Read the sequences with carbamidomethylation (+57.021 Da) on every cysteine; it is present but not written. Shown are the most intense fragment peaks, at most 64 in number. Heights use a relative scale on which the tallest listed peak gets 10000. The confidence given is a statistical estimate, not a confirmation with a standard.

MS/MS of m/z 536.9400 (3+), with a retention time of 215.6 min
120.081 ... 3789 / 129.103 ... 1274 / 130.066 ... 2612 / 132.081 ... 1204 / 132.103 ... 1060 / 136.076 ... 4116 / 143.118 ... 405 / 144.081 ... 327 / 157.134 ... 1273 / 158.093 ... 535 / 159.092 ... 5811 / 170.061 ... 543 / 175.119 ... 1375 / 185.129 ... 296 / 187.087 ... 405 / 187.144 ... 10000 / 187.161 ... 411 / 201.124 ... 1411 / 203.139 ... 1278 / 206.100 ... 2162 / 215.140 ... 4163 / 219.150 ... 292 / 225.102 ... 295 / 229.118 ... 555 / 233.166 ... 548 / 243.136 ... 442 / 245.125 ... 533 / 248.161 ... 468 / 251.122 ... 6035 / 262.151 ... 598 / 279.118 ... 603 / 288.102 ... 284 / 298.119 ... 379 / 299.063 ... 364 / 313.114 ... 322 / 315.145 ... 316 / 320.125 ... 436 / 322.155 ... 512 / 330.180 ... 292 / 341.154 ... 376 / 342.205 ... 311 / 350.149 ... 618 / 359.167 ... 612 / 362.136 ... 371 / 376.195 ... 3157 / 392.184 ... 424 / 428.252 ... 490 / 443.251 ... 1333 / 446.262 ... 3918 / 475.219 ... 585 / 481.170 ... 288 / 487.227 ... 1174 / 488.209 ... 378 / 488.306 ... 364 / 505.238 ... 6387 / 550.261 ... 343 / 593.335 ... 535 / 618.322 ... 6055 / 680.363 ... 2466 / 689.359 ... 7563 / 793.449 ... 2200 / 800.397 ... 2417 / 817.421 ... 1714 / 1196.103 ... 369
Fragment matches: 175.119 [y1 +R], 262.151 [y2 +S], 376.195 [y3 +N], 505.238 [y4 +E], 618.322 [y5 +L], 689.359 [y6 +A], 817.421 [y7 +Q], 215.140 [b2 +TL], 443.251 [b4 +LD], 158.093 [y1-NH3], 245.125 [y2-NH3], 359.167 [y3-NH3], 487.227 [y4-H2O], 488.209 [y4-NH3], 800.397 [y7-NH3], 187.144 [a2], 157.134 [internal AL-CO], 185.129 [internal AL], 201.124 [internal LD-CO], 229.118 [internal LD], 243.136 [internal LE], 315.145 [internal WQ], 322.155 [internal YW-CO], 342.205 [internal LLD], 350.149 [internal YW], 392.184 [internal LDY], 136.076 [imm. Y], 159.092 [imm. W]
What it could be:
#1 TLLDYWQALENSR	99%
Modifications: none | Elemental formula: C72H109N19O23 | Observed mass: 1607.798 Da

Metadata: Species: Homo sapiens. Conditions of this sample: material: colon mucosa biopsy (sigmoid); clinical group: healthy control; method: nanoLC C18, Q Exactive Plus, positive DDA, label-free. Proteins were cut into peptides with trypsin. Fragmentation: HCD.